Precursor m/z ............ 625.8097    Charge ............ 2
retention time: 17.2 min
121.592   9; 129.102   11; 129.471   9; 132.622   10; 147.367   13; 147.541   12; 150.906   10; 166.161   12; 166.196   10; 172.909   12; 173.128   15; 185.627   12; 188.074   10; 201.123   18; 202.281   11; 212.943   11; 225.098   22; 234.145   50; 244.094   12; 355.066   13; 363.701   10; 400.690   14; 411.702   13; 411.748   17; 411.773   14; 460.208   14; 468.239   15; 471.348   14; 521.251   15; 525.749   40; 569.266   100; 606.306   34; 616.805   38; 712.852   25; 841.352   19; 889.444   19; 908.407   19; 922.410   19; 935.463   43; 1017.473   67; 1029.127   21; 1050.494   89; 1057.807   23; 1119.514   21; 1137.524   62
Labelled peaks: 234.145 [y2], 606.306 [y5], 935.463 [y8], 468.239 [y8(2+)], 1050.494 [y9], 525.749 [y9(2+)], 1137.524 [y10], 569.266 [y10(2+)], 201.123 [b2], 1017.473 [b9], 129.102 [y1-H2O], 460.208 [y4-H2O], 1119.514 [y10-H2O], 173.128 [a2], 616.805 [precursor-H2O(2+)]
Ranking:
1. ISDSEIKEDSK (99%)
Modified residues: none
Elemental formula: C51H87N13O23
Explained intensity: 59%
Bond coverage: 5 of 10
Neutral mass: 1249.605 Da

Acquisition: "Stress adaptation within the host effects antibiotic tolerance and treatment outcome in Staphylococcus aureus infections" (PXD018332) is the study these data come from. In terms of species, the sample is from Staphylococcus aureus. Sample details: extract: insoluble protein fraction, trypsin digest. Digested with trypsin. Acquisition instrument: Q Exactive.